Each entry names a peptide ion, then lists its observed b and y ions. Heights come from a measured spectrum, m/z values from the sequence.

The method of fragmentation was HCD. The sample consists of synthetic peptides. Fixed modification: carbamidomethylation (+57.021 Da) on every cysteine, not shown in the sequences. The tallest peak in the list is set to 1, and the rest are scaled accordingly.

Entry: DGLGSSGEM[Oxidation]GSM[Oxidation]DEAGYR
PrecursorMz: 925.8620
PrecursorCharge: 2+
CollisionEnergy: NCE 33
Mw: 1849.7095
mass_to_charge: [173.056,175.119,286.140,338.182,343.161,395.204,430.193,466.241,501.203,517.225,574.247,574.721,595.283,639.242,667.753,703.289,710.310,754.785,783.296,839.838,850.325,857.346,944.378,1001.399,1148.435,1277.477,1334.499,1421.531,1508.563,1565.584]
i: [0.080,0.330,0.270,0.170,0.210,0.690,0.120,0.680,0.060,0.060,0.040,0.200,0.560,0.020,0.050,0.080,0.380,0.060,0.080,0.070,0.050,0.270,0.260,1.000,0.370,0.100,0.250,0.150,0.020,0.060]
label: ["b2","y1","b3","y2","b4","y3","b5","y4","y9++","b6","b7","y10++","y5","y11++","y12++","b8","y6","y14++","y15++","y16++","b9","y7","y8","y9","y10","y11","y12","y13","y14","y15"]

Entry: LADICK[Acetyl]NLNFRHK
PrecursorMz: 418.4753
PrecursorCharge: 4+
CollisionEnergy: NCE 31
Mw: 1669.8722
mass_to_charge: [147.113,185.128,272.161,284.172,294.174,300.155,351.196,407.738,413.239,420.221,440.273,464.759,549.812,587.341,629.827,686.369,701.384,743.883,814.468,928.511]
i: [0.160,0.290,0.050,0.060,0.020,1.000,0.100,0.180,0.210,0.020,0.100,0.310,0.350,0.210,0.410,0.150,0.390,0.070,0.130,0.190]
label: ["y1","b2","y6+++","y2","y4++","b3","y5++","y6++","b4","y9+++","y3","y7++","y8++","y4","y9++","y10++","y5","y11++","y6","y7"]

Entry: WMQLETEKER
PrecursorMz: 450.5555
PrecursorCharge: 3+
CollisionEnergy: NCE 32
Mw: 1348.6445
mass_to_charge: [175.119,304.162,318.127,331.677,432.257,446.186,452.740,516.770,561.299,582.290,662.347,791.389,904.473,1032.532]
i: [0.931,0.218,0.046,0.299,0.506,0.034,0.299,0.287,0.391,0.494,1.000,0.862,0.965,0.069]
label: ["y1","y2","b2","y5++","y3","b3","y7++","y8++","y4","y9++","y5","y6","y7","y8"]

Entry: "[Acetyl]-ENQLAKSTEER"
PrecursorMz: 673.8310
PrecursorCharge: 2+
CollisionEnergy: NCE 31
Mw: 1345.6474
mass_to_charge: [175.119,286.103,304.162,375.193,410.712,414.162,433.204,467.254,527.246,531.283,534.252,588.304,598.283,621.284,749.379,813.410,820.416,933.500,1043.500,1061.559]
i: [0.480,0.440,0.890,0.060,0.060,1.000,0.080,0.120,0.340,0.110,0.160,0.420,0.070,0.640,0.380,0.020,0.750,0.340,0.030,0.040]
label: ["y1","b2","y2","y6++","y7++","b3","y3","y8++","b4","y9++","y4","y10++","b5","y5","y6","b7","y7","y8","b9","y9"]

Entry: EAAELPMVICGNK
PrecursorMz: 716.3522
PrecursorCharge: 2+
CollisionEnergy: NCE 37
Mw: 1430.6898
mass_to_charge: [147.113,201.087,261.156,272.124,318.177,401.167,411.204,459.730,478.208,514.251,591.292,690.360,821.401,918.454,1031.538,1160.580,1231.617]
i: [0.050,1.000,0.080,0.380,0.170,0.190,0.020,0.080,0.700,0.010,0.440,0.230,0.160,0.970,0.110,0.030,0.020]
label: ["y1","b2","y2","b3","y3","b4","y7++","y8++","y4","b5","y5","y6","y7","y8","y9","y10","y11"]

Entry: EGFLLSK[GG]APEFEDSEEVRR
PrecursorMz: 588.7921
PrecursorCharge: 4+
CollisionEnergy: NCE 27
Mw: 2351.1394
mass_to_charge: [175.119,187.071,215.648,334.140,388.206,445.720,447.224,464.885,510.241,560.308,569.276,583.775,598.287,635.982,648.297,673.676,696.823,732.342,775.406,853.411,896.927,897.415,953.469,960.515]
i: [0.020,0.020,0.010,0.050,0.060,0.010,0.030,0.310,0.040,0.030,0.060,0.160,0.200,0.110,0.110,0.030,1.000,0.310,0.030,0.040,0.090,0.090,0.020,0.020]
label: ["y1","b2","y3++","b3","y6++","y7++","b4","y11+++","y8++","b5","y13+++","y9++","y14+++","y15+++","y10++","y16+++","y11++","y12++","y6","y13++","y14++","b15++","y15++","b8"]

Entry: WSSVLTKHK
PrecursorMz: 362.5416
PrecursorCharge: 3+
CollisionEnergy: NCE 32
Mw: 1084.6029
mass_to_charge: [147.113,257.161,284.172,313.703,361.151,363.237,406.753,412.267,450.269,470.256,513.314,626.398,725.467,812.499]
i: [0.230,0.040,1.000,0.080,0.020,0.050,0.050,0.180,0.040,0.020,0.520,0.440,0.090,0.020]
label: ["y1","y4++","y2","y5++","b3","y6++","y7++","y3","y8++","b8++","y4","y5","y6","y7"]

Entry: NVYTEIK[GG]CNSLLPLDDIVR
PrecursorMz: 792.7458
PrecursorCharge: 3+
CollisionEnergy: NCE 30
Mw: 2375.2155
mass_to_charge: [175.119,214.119,274.187,377.182,387.271,414.235,470.777,478.230,502.298,607.272,617.325,662.304,720.356,730.409,775.388,827.462,828.941,885.483,940.546,962.494,1000.528,1053.630,1082.059,1140.662,1254.705,1414.736]
i: [0.050,0.210,0.020,0.070,0.040,0.170,0.030,0.030,0.060,0.020,0.070,0.020,0.030,0.050,0.010,1.000,0.040,0.020,0.200,0.030,0.040,0.070,0.060,0.040,0.030,0.040]
label: ["y1","b2","y2","b3","y3","y7++","y8++","b4","y4","b5","y5","b10++","b6","y6","b12++","y7","y13++","y14++","y8","b7","y16++","y9","y17++","y10","y11","y12"]

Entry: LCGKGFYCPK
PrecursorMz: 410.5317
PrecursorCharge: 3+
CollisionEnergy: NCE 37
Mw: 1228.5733
mass_to_charge: [147.113,244.166,274.122,404.196,450.226,478.737,558.752,567.260,714.328,771.349,899.444,956.466]
i: [0.260,1.000,0.020,0.340,0.030,0.010,0.040,0.130,0.090,0.340,0.030,0.020]
label: ["y1","y2","b2","y3","y7++","y8++","y9++","y4","y5","y6","y7","y8"]